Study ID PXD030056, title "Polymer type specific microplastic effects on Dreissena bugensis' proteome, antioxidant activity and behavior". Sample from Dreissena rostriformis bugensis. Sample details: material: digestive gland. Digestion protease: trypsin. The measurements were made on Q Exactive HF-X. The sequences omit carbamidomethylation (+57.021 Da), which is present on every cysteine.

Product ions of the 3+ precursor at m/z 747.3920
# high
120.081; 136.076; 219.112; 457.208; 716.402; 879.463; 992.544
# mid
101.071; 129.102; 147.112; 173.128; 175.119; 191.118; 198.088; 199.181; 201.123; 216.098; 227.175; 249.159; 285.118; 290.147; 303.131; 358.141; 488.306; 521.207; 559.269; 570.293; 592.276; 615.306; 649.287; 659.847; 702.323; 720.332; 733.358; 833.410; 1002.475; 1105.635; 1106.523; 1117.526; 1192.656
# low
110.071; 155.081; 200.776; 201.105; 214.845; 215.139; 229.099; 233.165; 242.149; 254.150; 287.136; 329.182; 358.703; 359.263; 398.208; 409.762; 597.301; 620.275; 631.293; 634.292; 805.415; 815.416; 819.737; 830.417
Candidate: FAAGSSAGAISQSIIYPMEVLK, confident
Chemical formula: C101H162N24O31S | Matched intensity: 82% | Cleavages seen: 14 of 21 | Observed mass: 2239.154 Da | Stretches of unproven order: F1-A2, G4-A7, S11-Q12, P17-M18, V20-L21
Explained peaks: y1 at 147.112, y3 at 359.263, y4 at 488.306, y6 at 716.402, y6 2+ at 358.703, y7 at 879.463, y8 at 992.544, y9 at 1105.635, y10 at 1192.656, b2 at 219.112, b3 at 290.147, b7 at 592.276, b8 at 649.287, b9 at 720.332, b10 at 833.410, y1-H2O at 129.102, b2-H2O at 201.105, b8-H2O at 631.293, b9-H2O at 702.323, b10-H2O at 815.416, b13-H2O at 1117.526, a2 at 191.118, a10 at 805.415, IS-CO internal at 173.128, SQ-H2O internal at 198.088, II-CO internal at 199.181, IS internal at 201.123, SQ internal at 216.098, II internal at 227.175, PM internal at 229.099, GAI internal at 242.149, SQS-H2O internal at 285.118, AAGS internal at 287.136, SQS internal at 303.131, ISQ internal at 329.182, PME internal at 358.141, PMEV internal at 457.208, YPME internal at 521.207, PMEVL internal at 570.293, imm Q at 101.071, imm F at 120.081, imm Y at 136.076